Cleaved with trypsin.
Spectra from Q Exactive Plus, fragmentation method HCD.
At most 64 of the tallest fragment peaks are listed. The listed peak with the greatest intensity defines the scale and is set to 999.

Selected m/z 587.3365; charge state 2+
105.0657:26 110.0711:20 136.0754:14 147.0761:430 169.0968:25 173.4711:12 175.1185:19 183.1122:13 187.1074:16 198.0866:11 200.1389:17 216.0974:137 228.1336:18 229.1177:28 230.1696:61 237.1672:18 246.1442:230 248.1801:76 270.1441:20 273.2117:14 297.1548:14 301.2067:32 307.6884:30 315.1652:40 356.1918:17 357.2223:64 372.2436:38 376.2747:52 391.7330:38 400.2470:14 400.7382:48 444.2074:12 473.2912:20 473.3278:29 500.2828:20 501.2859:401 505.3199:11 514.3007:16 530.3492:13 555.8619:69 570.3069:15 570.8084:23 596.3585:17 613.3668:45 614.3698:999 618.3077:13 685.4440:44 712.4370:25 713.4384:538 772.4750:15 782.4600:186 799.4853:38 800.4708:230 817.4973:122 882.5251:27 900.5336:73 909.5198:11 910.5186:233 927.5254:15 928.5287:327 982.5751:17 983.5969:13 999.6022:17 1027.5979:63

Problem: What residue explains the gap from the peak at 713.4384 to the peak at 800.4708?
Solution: Observed 87.0324, residue mass 87.0320, matched to serine (S).

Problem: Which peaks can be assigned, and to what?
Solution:
147.08  y1
169.10  internal-VS-H2O
187.11  internal-VS
198.09  internal-SQ-H2O
216.10  internal-SQ
228.13  y2-H2O
229.12  y2-NH3
230.17  tag ion
246.14  y2
273.21  a1
297.15  internal-VSQ-H2O
301.21  b1
315.17  internal-VSQ
356.19  y3-H2O
372.24  b2
444.21  y4-NH3
473.29  a3
501.29  b3
596.36  b4-H2O
614.37  b4
685.44  a5
713.44  b5
772.48  a6
782.46  b6-H2O
800.47  b6
900.53  a7
910.52  b7-H2O
928.53  b7
999.60  a8
1027.60  b8

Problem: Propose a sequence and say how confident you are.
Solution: [TMT6plex]-AAEIVSQVQ
Certainty: 0.99

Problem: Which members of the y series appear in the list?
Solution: y1 and y2.

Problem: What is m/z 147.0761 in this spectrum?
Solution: The peak at m/z 147.0761 is the ion y1, which here means the last residue (Q), charge 1+.

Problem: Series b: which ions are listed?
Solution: b1, b2, b3, b4, b5, b6, b7 and b8.